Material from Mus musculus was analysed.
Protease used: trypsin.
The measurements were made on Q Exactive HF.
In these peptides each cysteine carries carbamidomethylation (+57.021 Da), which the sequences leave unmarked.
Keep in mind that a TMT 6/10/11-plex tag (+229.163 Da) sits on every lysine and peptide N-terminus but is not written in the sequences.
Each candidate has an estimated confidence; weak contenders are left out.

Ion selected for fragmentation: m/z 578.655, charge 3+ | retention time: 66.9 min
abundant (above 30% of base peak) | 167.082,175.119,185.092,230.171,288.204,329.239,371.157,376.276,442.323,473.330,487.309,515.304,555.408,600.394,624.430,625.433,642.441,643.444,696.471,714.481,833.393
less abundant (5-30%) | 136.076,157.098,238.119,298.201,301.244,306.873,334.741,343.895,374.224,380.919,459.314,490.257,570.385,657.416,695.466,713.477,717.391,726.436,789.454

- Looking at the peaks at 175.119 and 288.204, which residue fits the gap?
  Peak-to-peak difference 113.085; matches leucine or isoleucine (L/I), residue mass 113.084.

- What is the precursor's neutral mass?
  With 1.00728 as the proton mass, (m/z − 1.00728) × 3 = 1732.943 Da.

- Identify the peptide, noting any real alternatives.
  {"GSLLGCSINISDIR": "99%"}

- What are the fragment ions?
  175.119 y1, 230.171 cleaved tag, 288.204 y2, 374.224 b2, 459.314 a3, 487.309 b3, 600.394 b4, 657.416 b5, 717.391 y6

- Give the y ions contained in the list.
  y1, y2 and y6.